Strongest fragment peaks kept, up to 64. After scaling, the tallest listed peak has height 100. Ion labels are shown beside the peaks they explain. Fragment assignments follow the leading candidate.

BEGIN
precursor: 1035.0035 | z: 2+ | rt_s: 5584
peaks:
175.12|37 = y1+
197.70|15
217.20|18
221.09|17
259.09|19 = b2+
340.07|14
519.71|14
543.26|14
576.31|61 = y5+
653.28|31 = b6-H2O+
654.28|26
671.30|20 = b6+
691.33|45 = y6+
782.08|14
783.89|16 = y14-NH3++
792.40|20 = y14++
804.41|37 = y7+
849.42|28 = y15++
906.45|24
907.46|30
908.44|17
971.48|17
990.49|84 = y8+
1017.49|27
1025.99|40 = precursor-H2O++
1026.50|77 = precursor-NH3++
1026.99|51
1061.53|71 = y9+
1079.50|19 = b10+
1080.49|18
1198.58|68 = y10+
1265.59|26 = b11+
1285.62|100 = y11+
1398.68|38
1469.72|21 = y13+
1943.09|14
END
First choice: EEINNALSHAWIDNSSLR 99%
PTMs: none
Chemical formula: C88H137N27O31
Error: -2.4 ppm
Intensity explained: 69%
Backbone bonds with an ion: 13 of 17
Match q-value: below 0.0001
From protein: 2-methylcitrate dehydratase (prpD, A0ABM5LYS3)
Taxon: Bacillus atrophaeus

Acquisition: Organism(s): Bacillus atrophaeus ATCC 9372. Experimental condition: strain: ATCC 9372; material: spores; extract: SDS-PAGE single band, trypsin digest. Cleavage enzyme: trypsin. Spectrometer: Q Exactive HF.